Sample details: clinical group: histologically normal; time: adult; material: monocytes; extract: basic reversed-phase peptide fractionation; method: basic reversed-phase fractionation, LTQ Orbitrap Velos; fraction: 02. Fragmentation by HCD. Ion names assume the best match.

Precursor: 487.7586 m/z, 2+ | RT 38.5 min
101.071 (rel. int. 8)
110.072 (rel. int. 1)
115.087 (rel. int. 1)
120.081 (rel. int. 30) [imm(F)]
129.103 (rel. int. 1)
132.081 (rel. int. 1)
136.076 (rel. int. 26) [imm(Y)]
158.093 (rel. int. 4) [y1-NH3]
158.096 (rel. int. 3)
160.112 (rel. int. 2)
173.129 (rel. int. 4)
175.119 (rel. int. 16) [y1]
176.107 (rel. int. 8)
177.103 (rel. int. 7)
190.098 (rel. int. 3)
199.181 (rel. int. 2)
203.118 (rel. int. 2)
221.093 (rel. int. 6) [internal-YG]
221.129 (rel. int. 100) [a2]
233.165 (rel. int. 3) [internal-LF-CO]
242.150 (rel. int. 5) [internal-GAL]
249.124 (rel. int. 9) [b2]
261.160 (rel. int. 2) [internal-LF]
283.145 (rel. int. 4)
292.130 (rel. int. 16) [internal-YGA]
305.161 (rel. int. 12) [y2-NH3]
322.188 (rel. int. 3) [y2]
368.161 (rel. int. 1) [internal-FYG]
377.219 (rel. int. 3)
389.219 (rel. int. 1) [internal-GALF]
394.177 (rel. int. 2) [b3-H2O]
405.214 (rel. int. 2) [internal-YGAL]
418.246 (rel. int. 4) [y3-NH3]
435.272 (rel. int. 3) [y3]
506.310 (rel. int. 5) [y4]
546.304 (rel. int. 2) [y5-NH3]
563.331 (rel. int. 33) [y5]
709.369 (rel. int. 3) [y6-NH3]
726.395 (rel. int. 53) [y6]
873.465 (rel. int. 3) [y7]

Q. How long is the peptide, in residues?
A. 8 residues.

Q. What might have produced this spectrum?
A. TFYGALFR (confidence 99%)

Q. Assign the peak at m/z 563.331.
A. That's y5 at m/z 563.331, in other words the last 5 residues (GALFR), charge 1+.